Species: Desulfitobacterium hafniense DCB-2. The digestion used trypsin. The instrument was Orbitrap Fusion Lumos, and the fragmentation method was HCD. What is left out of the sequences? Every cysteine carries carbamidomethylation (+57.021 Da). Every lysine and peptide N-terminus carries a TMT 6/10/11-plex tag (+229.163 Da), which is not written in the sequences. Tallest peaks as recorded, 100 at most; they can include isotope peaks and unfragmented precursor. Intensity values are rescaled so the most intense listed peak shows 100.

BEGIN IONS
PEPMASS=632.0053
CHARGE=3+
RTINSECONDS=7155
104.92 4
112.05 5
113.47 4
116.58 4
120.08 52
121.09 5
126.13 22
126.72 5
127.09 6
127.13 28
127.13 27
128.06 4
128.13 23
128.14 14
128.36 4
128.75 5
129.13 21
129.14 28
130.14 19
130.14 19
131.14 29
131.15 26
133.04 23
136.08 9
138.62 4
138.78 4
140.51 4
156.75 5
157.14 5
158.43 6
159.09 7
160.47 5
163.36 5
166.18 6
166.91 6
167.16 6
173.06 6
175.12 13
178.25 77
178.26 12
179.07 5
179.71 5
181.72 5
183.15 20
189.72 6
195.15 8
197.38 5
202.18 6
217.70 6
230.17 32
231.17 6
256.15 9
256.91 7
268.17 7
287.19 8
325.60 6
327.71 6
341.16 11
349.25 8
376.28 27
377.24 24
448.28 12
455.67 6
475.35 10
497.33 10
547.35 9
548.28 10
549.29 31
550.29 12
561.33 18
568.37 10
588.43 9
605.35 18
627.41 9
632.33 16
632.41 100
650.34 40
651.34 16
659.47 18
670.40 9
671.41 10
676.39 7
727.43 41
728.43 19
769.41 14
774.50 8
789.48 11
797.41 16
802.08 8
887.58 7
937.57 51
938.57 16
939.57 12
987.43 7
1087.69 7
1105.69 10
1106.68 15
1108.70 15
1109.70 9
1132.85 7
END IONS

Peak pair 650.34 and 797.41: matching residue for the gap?
The residue matching the gap of 147.07 is phenylalanine (F), residue mass 147.07.

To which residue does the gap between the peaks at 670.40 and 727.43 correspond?
The distance between the peaks is 57.03, which fits the residue mass of glycine (G), 57.02.

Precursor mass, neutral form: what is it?
1892.994 Da, from (m/z − 1.00728) × 3.

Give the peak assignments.
imm. F at 120.08, imm. F+i at 121.09, tag reporter at 126.13, tag reporter at 127.13, tag reporter at 127.13, tag reporter at 128.13, tag reporter at 128.14, tag reporter at 129.13, tag reporter at 129.14, tag reporter at 130.14, tag reporter at 130.14, tag reporter at 131.14, tag reporter at 131.15, imm. C(cam) at 133.04, imm. W at 159.09, y1 at 175.12, tag ion at 230.17, tag ion+i at 231.17, internal PIG at 268.17, b1 at 287.19, internal GPW at 341.16, b3 at 549.29, b3+i at 550.29, b4 at 650.34, b4+i at 651.34, y5 at 670.40, y6 at 727.43, y6+i at 728.43, a5 at 769.41, b5 at 797.41, y8 at 937.57, y8+i at 938.57, y8+2i at 939.57

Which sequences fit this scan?
GFDTFCPIGPWIVR
Reliability: 99%
Close rivals: none close

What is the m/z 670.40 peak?
The signal at m/z 670.40 is annotated y5: the last 5 residues (PWIVR), charge 1+.

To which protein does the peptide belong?
5-carboxymethyl-2-hydroxymuconate Delta-isomerase (Dhaf_3056, B8G018), residues 157 to 170.

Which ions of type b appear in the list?
b1, b3, b4 and b5.